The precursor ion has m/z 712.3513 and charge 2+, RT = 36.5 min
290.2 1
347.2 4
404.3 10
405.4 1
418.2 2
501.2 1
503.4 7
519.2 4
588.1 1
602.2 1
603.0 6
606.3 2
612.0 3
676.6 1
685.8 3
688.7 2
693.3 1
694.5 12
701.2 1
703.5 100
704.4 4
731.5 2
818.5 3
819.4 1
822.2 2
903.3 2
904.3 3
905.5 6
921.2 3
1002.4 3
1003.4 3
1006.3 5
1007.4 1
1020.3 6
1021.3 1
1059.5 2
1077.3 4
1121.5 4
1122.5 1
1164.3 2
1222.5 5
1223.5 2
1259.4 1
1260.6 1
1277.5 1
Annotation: parent-H2O++ (703.5) | y4 (404.3) | y5 (503.4) | y9 (905.5) | b10 (1020.3) | y12 (1222.5) | b11 (1077.3) | y11 (1121.5) | y3 (347.2) | b5 (519.2) | b9 (921.2) | y8 (818.5) | b10-H2O (1002.4) | y12++ (612.0) | b9-NH3 (904.3) | y7 (731.5) | y12 isotope (1223.5) | b9-H2O (903.3) | b4 (418.2) | y11 isotope (1122.5) | y8 isotope (819.4) | b10 isotope (1021.3) | y4 isotope (405.4)
Plausible peptides:
* SNTDTSSEVVGSLK (prob. 99%)
Modified residues: none | Calculated monoisotopic mass: 1422.6838 Da | Mass error: +3.0 ppm | Matched intensity: 76% | Cleavages seen: 9 of 13 | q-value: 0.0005 | Protein's organism: Butyrivibrio fibrisolvens | Measured neutral mass: 1422.688 Da

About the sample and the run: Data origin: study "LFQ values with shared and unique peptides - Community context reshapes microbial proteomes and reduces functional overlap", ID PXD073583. Sample conditions: medium: YCFA medium. Digest: trypsin. Ion dissociation was performed by CID. Expect fragment mass errors of up to 0.5 m/z.